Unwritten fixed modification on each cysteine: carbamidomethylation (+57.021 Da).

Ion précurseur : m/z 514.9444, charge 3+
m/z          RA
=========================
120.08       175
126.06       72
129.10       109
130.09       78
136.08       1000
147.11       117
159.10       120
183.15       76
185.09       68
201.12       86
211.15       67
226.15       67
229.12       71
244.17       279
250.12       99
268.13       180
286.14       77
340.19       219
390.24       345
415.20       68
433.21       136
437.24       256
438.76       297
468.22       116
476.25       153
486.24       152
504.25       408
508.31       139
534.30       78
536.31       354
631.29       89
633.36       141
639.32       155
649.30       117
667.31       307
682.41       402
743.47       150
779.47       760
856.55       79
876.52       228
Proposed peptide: PSTFAYPPPLEVPK, 99%
Mods: none | Chemical formula: C75H111N15O20 | Theoretical neutral mass: 1541.8130 Da | Error: -1.0 ppm | Share of listed intensity explained: 88% | Backbone bonds with an ion: 9 of 13 | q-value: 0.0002 | Measured neutral mass: 1541.811 Da | Order taken from the database: P1-S2, P9-V12
Fragment ions: 120.08: imm F, 129.10: y1-H2O, 130.09: y1-NH3, 136.08: imm Y, 147.11: y1, 183.15: int(PL-CO), 185.09: b2, 201.12: int(EV-CO), 211.15: int(PL), 226.15: y2-H2O, 229.12: int(EV), 244.17: y2, 268.13: b3-H2O, 286.14: b3, 340.19: int(PLE), 390.24: y7 2+, 415.20: b4-H2O, 433.21: b4, 437.24: int(PPLE), 438.76: y8 2+, 476.25: a5, 486.24: b5-H2O, 504.25: b5, 536.31: int(PPLEV), 633.36: int(PPPLEV), 639.32: a6, 649.30: b6-H2O, 667.31: b6, 682.41: y6, 779.47: y7, 876.52: y8

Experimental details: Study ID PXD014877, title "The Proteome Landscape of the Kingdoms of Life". Conditions of this sample: organism: Gallus gallus; fraction: high-pH fraction 7. The proteins had been digested by trypsin. Run on Q Exactive, fragmented with HCD.